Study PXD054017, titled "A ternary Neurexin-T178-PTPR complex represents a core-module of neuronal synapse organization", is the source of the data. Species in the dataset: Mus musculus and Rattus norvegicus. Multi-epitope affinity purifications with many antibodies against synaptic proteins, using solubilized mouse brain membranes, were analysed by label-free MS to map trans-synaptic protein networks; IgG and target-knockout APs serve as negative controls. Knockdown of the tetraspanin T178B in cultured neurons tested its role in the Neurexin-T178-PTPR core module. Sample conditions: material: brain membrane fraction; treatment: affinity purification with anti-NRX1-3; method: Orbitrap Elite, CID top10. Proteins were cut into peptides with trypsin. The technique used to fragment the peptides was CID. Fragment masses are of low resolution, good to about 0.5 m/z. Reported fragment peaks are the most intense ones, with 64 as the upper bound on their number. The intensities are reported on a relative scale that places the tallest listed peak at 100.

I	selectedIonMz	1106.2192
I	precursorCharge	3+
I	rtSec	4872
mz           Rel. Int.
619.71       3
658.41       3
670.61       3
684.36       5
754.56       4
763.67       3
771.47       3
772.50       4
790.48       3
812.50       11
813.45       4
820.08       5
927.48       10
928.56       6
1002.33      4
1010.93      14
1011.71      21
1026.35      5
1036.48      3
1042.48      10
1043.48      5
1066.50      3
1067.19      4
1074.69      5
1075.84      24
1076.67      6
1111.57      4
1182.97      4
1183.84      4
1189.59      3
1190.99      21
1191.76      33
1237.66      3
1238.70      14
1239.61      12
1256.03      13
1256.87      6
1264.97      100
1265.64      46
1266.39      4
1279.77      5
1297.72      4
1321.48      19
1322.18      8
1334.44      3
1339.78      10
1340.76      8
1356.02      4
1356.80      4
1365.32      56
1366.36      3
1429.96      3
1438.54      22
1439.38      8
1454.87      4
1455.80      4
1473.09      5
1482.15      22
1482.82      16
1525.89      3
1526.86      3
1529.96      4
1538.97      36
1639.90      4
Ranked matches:
- LQLSFSIFC(cam)AEPATLLADTPVN(deam)DGAWHSVR, highly likely
Modified residues: carbamidomethylation on C9 and deamidation on N22
Elemental formula: C149H226N38O46S
Precursor error: +3.7 ppm
Stretches of unproven order: L1-L3, F5-S6, C9-A10, P12-L15, P20-V21, G24-A25, W26-R30
Fragment ions: y23 2+ = 1264.97; y20 2+ = 1075.84; y26 2+ = 1438.54; y27 2+ = 1482.15; y22 2+ = 1190.99; y24 2+ = 1321.48; y11 = 1238.70; y19 2+ = 1010.93; y11 M+1 = 1239.61; y7 = 812.50; y9 = 1042.48; y12 = 1339.78; y8 = 927.48; y12 M+1 = 1340.76; y8 M+1 = 928.56; y9 M+1 = 1043.48; y15 2+ = 820.08; y5 = 684.36; b7-NH3 = 772.50; y7 M+1 = 813.45; y13 = 1454.87; y14 M+1 = 1526.86; y14 = 1525.89; b6-H2O = 658.41; b7-H2O = 771.47